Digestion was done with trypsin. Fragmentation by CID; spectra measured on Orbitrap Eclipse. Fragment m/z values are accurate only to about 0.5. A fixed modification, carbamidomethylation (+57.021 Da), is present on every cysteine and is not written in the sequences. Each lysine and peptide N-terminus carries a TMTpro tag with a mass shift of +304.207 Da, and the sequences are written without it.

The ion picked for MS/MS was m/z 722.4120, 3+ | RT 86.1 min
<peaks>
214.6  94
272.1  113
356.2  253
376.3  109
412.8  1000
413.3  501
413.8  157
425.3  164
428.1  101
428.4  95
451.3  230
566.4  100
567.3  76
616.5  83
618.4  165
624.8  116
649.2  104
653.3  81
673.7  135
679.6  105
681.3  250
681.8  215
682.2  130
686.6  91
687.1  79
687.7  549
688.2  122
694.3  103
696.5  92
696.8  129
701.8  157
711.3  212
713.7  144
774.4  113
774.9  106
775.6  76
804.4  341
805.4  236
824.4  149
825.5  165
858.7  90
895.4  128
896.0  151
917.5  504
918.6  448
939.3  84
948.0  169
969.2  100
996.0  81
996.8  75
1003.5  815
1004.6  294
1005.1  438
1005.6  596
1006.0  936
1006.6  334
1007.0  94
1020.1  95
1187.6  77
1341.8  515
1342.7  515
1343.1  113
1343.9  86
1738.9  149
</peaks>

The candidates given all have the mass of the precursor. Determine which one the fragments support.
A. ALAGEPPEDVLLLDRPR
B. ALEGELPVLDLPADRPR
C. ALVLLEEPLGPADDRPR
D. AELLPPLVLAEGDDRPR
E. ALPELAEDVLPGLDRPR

Choice B, ALEGELPVLDLPADRPR. Matched b and y ions: 7 for A, 18 for B, 9 for C, 8 for D and 7 for E.

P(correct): 0.99
Fragment matches: y3++ (214.6), y2 (272.1), y6++ (356.2), b1 (376.3), y7++ (412.8), y3 (428.4), b3 (618.4), y11++ (624.8), y12++ (681.3), y6-NH3 (694.3), y6 (711.3), y14++ (774.4), b5 (804.4), y7 (824.4), y16++ (895.4), b6 (917.5), b16++ (996.0), b10 (1341.8), b10 isotope (1342.7)